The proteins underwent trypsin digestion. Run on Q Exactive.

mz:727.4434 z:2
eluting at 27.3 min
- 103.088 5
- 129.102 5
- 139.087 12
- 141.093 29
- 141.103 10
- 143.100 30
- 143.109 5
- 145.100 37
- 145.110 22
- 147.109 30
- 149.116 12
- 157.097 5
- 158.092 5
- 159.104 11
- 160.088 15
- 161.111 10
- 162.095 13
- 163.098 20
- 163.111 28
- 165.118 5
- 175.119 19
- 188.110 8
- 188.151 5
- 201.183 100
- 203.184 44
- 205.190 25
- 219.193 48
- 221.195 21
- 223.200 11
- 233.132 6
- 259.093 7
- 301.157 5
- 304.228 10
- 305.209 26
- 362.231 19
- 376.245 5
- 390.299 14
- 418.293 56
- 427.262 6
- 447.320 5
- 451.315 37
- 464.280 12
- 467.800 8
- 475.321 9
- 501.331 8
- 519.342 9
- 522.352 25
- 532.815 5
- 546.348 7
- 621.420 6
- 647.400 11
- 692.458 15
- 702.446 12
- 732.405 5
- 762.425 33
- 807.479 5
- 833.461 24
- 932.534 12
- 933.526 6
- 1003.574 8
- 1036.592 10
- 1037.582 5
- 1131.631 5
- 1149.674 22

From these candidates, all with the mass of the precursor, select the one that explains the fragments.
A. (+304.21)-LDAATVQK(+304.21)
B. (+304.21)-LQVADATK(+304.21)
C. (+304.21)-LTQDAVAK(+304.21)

C.

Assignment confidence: 99%
Labelled peaks: 451.32 (y1), 522.35 (y2), 621.42 (y3), 692.46 (y4), 807.48 (y5), 1036.59 (y7), 418.29 (b1), 519.34 (b2), 647.40 (b3), 762.43 (b4), 833.46 (b5), 932.53 (b6), 1003.57 (b7), 501.33 (b2-H2O), 390.30 (a1), 305.21 (intact tag)